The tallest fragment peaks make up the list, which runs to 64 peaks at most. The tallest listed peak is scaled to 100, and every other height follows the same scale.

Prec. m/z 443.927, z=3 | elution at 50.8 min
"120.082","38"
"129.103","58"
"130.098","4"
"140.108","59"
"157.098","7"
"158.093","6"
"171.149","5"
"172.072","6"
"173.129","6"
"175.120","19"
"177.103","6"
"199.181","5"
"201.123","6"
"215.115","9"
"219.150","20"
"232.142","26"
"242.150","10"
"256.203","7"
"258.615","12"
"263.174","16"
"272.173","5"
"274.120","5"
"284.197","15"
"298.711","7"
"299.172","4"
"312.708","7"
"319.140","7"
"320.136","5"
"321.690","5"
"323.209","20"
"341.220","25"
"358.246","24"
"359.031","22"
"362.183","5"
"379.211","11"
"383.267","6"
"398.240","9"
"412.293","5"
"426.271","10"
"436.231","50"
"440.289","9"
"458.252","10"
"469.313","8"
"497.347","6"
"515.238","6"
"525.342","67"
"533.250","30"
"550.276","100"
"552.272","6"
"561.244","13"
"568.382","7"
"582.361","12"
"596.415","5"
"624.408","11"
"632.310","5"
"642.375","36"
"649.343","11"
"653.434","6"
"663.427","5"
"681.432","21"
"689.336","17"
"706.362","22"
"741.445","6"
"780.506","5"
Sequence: GK(+56.03)VK(+56.03)VGVNGFGR - 0.40
Observed mass: 1328.759 Da
What each peak is:
m/z 175.120: y1
m/z 232.142: y2
m/z 379.211: y3
m/z 436.231: y4
m/z 550.276: y5
m/z 649.343: y6
m/z 706.362: y7
m/z 242.150: b2
m/z 341.220: b3
m/z 525.342: b4
m/z 263.174: b4^2+
m/z 624.408: b5
m/z 312.708: b5^2+
m/z 681.432: b6
m/z 780.506: b7
m/z 158.093: y1-NH3
m/z 215.115: y2-NH3
m/z 362.183: y3-NH3
m/z 533.250: y5-NH3
m/z 689.336: y7-NH3
m/z 323.209: b3-H2O
m/z 663.427: b6-H2O
m/z 497.347: a4
m/z 596.415: a5
m/z 653.434: a6
m/z 129.103: VG-CO internal
m/z 157.098: VG internal
m/z 172.072: NG internal
m/z 256.203: K(+56.03)V-CO internal
m/z 284.197: K(+56.03)V internal
m/z 319.140: NGF internal
m/z 383.267: VK(+56.03)V internal
m/z 440.289: VK(+56.03)VG internal
m/z 120.082: immonium F

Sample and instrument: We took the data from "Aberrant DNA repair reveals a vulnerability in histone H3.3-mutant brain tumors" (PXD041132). Origin (species): Homo sapiens. Experimental condition: strain: U2OS; material: cells (histone gel bands from total extract). The proteins had been digested by trypsin. Acquisition: HCD on Q Exactive HF.